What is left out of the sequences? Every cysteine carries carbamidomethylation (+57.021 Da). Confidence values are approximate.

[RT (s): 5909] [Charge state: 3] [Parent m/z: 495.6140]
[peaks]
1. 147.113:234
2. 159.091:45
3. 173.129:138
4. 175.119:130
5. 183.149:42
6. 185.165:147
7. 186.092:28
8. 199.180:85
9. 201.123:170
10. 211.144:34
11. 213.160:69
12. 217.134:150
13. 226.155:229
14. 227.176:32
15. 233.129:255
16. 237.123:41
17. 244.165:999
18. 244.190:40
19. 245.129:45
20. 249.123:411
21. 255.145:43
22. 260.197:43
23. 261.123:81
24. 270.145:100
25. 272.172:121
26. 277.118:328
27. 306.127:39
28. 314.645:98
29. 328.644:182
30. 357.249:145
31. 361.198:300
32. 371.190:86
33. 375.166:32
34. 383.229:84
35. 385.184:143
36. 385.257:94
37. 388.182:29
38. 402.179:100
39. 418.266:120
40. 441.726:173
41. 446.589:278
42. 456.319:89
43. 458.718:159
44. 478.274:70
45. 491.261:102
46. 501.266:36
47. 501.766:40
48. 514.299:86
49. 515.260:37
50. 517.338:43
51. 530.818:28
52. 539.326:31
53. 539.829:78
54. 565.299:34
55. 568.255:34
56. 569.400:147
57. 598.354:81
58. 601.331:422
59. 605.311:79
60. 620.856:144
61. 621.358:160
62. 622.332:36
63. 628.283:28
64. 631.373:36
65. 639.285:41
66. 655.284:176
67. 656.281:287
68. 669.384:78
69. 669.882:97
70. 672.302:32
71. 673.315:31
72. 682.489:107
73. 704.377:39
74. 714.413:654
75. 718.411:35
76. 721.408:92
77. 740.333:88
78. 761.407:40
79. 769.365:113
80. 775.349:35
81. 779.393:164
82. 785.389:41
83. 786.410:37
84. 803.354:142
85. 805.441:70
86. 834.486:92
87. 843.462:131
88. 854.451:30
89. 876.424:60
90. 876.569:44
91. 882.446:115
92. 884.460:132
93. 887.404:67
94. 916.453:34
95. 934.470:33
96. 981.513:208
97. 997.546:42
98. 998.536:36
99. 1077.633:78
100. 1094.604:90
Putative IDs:
1) FPYNSGHLLVLPK, 0.99
Modified residues: none | Mass error: +1.0 ppm | Explained intensity: 34% | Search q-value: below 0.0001 | Protein match: HIT family hydrolase (B9G79_13285, A0A1Z3NAI0) | Location: 96-108 | Observed mass: 1483.820 Da | Stretches of unproven order: N4-S5, G6-H7
Explained peaks: 147.113 [y(1)+], 217.134 [a(2)+], 226.155 [y(2)-H2O+], 244.165 [y(2)+], 245.129 [b(2)+], 357.249 [y(3)+], 375.166 [PYN internal], 402.179 [b(7)++], 446.589 [y(12)+++], 456.319 [y(4)+], 458.718 [b(8)++], 515.260 [b(9)++], 530.818 [y(10)-NH3++], 539.326 [y(10)++], 569.400 [y(5)+], 620.856 [y(11)++], 621.358 [y(11)++ isotope], 656.281 [PYNSGH internal], 669.384 [y(12)++], 669.882 [y(12)++ isotope], 682.489 [y(6)+], 775.349 [a(7)+], 803.354 [b(7)+], 876.569 [y(8)+], 1077.633 [y(10)+]

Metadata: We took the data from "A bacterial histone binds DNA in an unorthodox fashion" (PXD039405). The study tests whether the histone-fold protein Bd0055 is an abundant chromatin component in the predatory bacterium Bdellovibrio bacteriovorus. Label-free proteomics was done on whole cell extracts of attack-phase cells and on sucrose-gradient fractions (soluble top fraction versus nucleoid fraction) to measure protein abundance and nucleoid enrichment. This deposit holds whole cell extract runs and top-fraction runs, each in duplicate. Experimental condition: organism: Bdellovibrio bacteriovorus; material: cells; extract: whole cell extract; method: Q Exactive, HCD, 120 min gradient. Peptides were generated by digestion with trypsin. Fragmentation method: HCD.